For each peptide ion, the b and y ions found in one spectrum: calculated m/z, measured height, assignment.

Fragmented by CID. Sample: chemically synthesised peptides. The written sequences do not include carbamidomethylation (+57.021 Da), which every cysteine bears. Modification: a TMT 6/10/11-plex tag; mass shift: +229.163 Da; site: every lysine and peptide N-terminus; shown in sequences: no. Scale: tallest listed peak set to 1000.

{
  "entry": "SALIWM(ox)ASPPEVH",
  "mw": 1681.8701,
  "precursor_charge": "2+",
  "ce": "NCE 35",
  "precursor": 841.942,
  "mz_values": [255.145, 317.202, 384.188, 388.239, 442.203, 481.241, 501.323, 535.242, 578.293, 591.784, 614.407, 648.326, 665.325, 683.845, 736.362, 800.487, 883.398, 947.522, 1018.559, 1069.477, 1105.591, 1182.561, 1202.644, 1295.645, 1366.682, 1428.740, 1527.808],
  "intensity_values": [29, 29, 14, 57, 100, 100, 186, 14, 886, 29, 329, 100, 286, 100, 243, 457, 157, 157, 400, 100, 1000, 43, 14, 29, 43, 114, 271],
  "ion": ["y2", "b1", "y3", "b2", "y8++", "y4", "b3", "y9++", "y5", "y10++", "b4", "y11++", "y6", "y12++", "y7", "b5", "y8", "b6", "b7", "y9", "b8", "y10", "b9", "y11", "y12", "b11", "b12"]
}

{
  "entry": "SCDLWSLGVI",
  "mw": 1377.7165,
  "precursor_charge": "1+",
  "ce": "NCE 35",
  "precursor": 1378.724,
  "mz_values": [477.233, 592.260, 705.344, 891.423, 978.455, 1091.539, 1148.561, 1247.629],
  "intensity_values": [10, 290, 200, 350, 270, 390, 530, 1000],
  "ion": ["b2", "b3", "b4", "b5", "b6", "b7", "b8", "b9"]
}

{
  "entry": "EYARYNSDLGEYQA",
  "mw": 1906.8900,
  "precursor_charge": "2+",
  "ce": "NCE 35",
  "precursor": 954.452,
  "mz_values": [359.213, 381.177, 522.276, 557.280, 567.241, 593.313, 614.793, 671.335, 680.325, 693.818, 699.846, 749.414, 764.367, 775.350, 795.352, 845.899, 882.384, 909.928, 912.478, 1026.521, 1113.553, 1228.580, 1315.591, 1341.664, 1386.628, 1398.685, 1527.728, 1549.692, 1690.791],
  "intensity_values": [72, 21, 52, 41, 31, 41, 835, 124, 113, 21, 124, 82, 835, 21, 52, 567, 62, 1000, 134, 62, 41, 371, 41, 82, 62, 41, 134, 62, 82],
  "ion": ["b1", "y3", "b2", "b7++", "y5", "b3", "b8++", "b9++", "y6", "y12++", "b10++", "b4", "b11++", "y13++", "y7", "b12++", "y8", "b13++", "b5", "b6", "b7", "b8", "y11", "b9", "y12", "b10", "b11", "y13", "b12"]
}

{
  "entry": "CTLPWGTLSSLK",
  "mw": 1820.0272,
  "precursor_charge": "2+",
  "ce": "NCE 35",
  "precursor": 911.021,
  "mz_values": [376.276, 390.201, 489.360, 491.249, 560.832, 576.392, 604.333, 609.358, 663.424, 701.385, 776.508, 877.556, 887.465, 934.577, 944.486, 1045.534, 1120.656, 1158.618, 1217.709, 1245.650, 1330.793, 1332.682, 1431.841, 1445.766],
  "intensity_values": [110, 130, 50, 260, 100, 200, 490, 10, 130, 20, 80, 60, 90, 150, 40, 50, 60, 50, 1000, 40, 80, 30, 80, 40],
  "ion": ["y1", "b1", "y2", "b2", "y8++", "y3", "b3", "y9++", "y4", "b4", "y5", "y6", "b5", "y7", "b6", "b7", "y8", "b8", "y9", "b9", "y10", "b10", "y11", "b11"]
}

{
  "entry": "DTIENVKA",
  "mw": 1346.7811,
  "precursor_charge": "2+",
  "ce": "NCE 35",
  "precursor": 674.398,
  "mz_values": [345.197, 446.245, 447.313, 451.779, 502.303, 546.381, 559.329, 629.874, 688.371, 789.467, 802.414, 901.483, 902.551, 1003.599],
  "intensity_values": [190, 140, 220, 20, 20, 90, 180, 1000, 170, 220, 130, 150, 190, 190],
  "ion": ["b1", "b2", "y2", "y6++", "y7++", "y3", "b3", "b7++", "b4", "y5", "b5", "b6", "y6", "y7"]
}

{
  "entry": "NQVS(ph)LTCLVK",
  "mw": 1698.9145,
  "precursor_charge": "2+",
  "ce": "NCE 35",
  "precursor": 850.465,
  "mz_values": [344.213, 376.276, 425.257, 472.272, 475.344, 481.799, 565.298, 571.340, 588.428, 614.832, 678.862, 738.339, 748.459, 952.470, 962.591, 1112.501, 1129.589, 1225.585, 1228.657, 1324.653, 1356.716],
  "intensity_values": [220, 1000, 20, 290, 350, 30, 50, 480, 310, 40, 100, 160, 340, 70, 390, 140, 150, 160, 100, 590, 40],
  "ion": ["b1", "y1", "y5++", "b2", "y2", "y6++", "y7++", "b3", "y3", "y8++", "y9++", "b4", "y4", "b6", "y6", "b7", "y7", "b8", "y8", "b9", "y9"]
}

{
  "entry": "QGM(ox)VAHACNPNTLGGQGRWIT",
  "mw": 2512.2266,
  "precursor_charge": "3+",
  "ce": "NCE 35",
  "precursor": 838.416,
  "mz_values": [358.229, 415.250, 435.229, 470.747, 544.796, 550.763, 562.286, 575.330, 607.784, 632.352, 650.344, 656.310, 661.354, 707.365, 713.332, 732.391, 763.856, 787.381, 817.432, 820.398, 822.899, 848.908, 869.450, 874.453, 877.419, 891.429, 940.487, 941.448, 969.959, 987.537, 1048.010, 1078.510, 1088.585, 1141.049, 1202.628, 1214.561, 1299.680, 1413.723, 1573.754, 1644.791],
  "intensity_values": [10, 10, 80, 80, 10, 40, 80, 70, 260, 70, 60, 60, 60, 40, 80, 130, 140, 20, 1000, 420, 70, 20, 60, 190, 30, 50, 30, 70, 20, 70, 20, 20, 40, 10, 20, 40, 120, 20, 20, 20],
  "ion": ["b1", "b2", "b6++", "b7++", "y10++", "b8++", "b3", "y4", "b9++", "y5", "y12++", "b10++", "b4", "y13++", "b11++", "b5", "b12++", "y14++", "y7", "b13++", "y15++", "b14++", "b6", "y8", "b15++", "y16++", "b7", "b16++", "b17++", "y9", "b18++", "y20++", "y10", "b19++", "y11", "b9", "y12", "y13", "y14", "y15"]
}

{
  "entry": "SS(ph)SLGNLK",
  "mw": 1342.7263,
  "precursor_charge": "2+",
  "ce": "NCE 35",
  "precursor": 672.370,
  "mz_values": [317.202, 330.716, 376.276, 387.258, 430.774, 484.201, 489.360, 514.273, 571.233, 603.403, 660.424, 684.317, 741.338, 773.508, 855.381, 860.540, 968.465, 1027.539],
  "intensity_values": [110, 30, 630, 80, 90, 220, 280, 60, 110, 200, 530, 90, 100, 350, 160, 1000, 240, 40],
  "ion": ["b1", "y4++", "y1", "y5++", "y6++", "b2", "y2", "y7++", "b3", "y3", "y4", "b4", "b5", "y5", "b6", "y6", "b7", "y7"]
}

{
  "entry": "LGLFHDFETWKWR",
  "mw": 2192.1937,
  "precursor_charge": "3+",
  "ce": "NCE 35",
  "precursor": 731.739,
  "mz_values": [343.254, 359.732, 399.247, 400.276, 452.771, 456.761, 503.295, 513.360, 530.295, 567.817, 594.816, 641.351, 645.340, 660.428, 698.864, 718.456, 767.394, 797.487, 840.928, 897.470, 904.535, 912.514, 917.009, 925.981, 1005.583, 1010.048, 1134.626, 1188.625, 1281.694, 1289.673, 1396.721],
  "intensity_values": [70, 20, 20, 40, 30, 140, 210, 60, 40, 20, 60, 1000, 40, 100, 130, 40, 70, 30, 50, 30, 30, 350, 70, 130, 30, 150, 20, 50, 20, 10, 20],
  "ion": ["b1", "y3++", "b5++", "b2", "y4++", "b6++", "y5++", "b3", "b7++", "y6++", "b8++", "y7++", "b9++", "b4", "y8++", "y3", "y9++", "b5", "y10++", "y11++", "y4", "b6", "b11++", "y12++", "y5", "b12++", "y6", "b8", "y7", "b9", "y8"]
}

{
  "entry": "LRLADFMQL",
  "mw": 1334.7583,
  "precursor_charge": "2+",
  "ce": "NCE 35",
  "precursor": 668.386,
  "mz_values": [260.160, 399.755, 473.290, 538.269, 602.839, 612.439, 798.503, 945.572, 1076.612],
  "intensity_values": [28, 389, 83, 139, 1000, 472, 139, 56, 139],
  "ion": ["y2", "b5++", "b6++", "y4", "b8++", "b3", "b5", "b6", "b7"]
}

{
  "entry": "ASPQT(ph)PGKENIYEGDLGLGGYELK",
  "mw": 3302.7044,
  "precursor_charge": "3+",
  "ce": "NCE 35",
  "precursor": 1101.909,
  "mz_values": [376.276, 388.239, 489.360, 589.853, 613.351, 618.402, 653.352, 675.877, 717.873, 740.398, 774.895, 781.466, 794.365, 821.930, 831.437, 838.487, 878.472, 891.417, 895.509, 912.969, 935.493, 948.439, 977.490, 1000.015, 1006.001, 1008.593, 1063.514, 1065.614, 1120.056, 1148.567, 1178.698, 1205.109, 1207.154, 1233.620, 1255.681, 1262.130, 1293.725, 1305.697, 1350.747, 1408.183, 1410.217, 1458.743, 1464.725, 1479.789, 1642.853, 1869.980],
  "intensity_values": [60, 60, 100, 10, 30, 30, 20, 10, 40, 10, 20, 20, 10, 10, 30, 50, 10, 10, 130, 30, 10, 20, 70, 90, 50, 150, 280, 120, 30, 40, 230, 30, 20, 20, 1000, 10, 20, 10, 90, 30, 60, 40, 10, 40, 40, 10],
  "ion": ["y1", "b2", "y2", "y9++", "b4", "y3", "b8++", "y11++", "b9++", "y12++", "b10++", "y4", "b5", "y13++", "b11++", "y5", "y14++", "b6", "y6", "b12++", "y15++", "b7", "b13++", "y16++", "b14++", "y7", "b15++", "y8", "b16++", "b17++", "y9", "b18++", "y18++", "b19++", "y19++", "b20++", "y10", "b8", "y11", "b22++", "y21++", "y22++", "b23++", "y12", "y13", "y15"]
}